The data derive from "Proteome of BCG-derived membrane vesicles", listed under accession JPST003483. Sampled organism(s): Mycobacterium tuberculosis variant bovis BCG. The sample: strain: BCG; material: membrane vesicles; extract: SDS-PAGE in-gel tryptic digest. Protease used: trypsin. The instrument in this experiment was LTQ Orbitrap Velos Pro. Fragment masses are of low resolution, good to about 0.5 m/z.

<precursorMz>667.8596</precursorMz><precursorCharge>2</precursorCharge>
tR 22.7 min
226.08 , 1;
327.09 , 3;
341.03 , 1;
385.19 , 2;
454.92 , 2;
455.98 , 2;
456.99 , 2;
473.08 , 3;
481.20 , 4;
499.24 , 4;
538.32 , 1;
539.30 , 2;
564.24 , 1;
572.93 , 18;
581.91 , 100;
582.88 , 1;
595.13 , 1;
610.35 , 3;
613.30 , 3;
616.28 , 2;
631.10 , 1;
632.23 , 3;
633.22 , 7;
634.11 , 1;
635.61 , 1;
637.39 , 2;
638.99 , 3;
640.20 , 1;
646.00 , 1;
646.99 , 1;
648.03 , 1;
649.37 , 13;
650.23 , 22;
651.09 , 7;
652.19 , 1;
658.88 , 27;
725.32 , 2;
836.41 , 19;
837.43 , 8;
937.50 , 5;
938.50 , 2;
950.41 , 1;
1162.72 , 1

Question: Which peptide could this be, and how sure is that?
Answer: ATPQTPEPQPIR
Estimated confidence: secure

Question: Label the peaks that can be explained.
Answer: 581.91 y10 2+; 658.88 parent-H2O 2+; 836.41 y7; 572.93 y10-H2O 2+; 837.43 y7 isotope; 937.50 y8; 481.20 b5-H2O; 499.24 b5; 632.23 y11 2+; 610.35 y5; 385.19 y3; 725.32 b7; 938.50 y8 isotope; 950.41 b9

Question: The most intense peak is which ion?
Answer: Assignment for m/z 581.91: y10 2+, i.e. the last 10 residues (PQTPEPQPIR), charge 2+.

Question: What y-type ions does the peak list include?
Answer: y3, y5, y7, y8, y10 and y11.

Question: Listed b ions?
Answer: b5, b7 and b9.

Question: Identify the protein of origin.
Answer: Conserved membrane protein of uncharacterized function (ERS027646_01235, A0A655A751), residues 28 to 39; it is shared, with other genes numbering 2.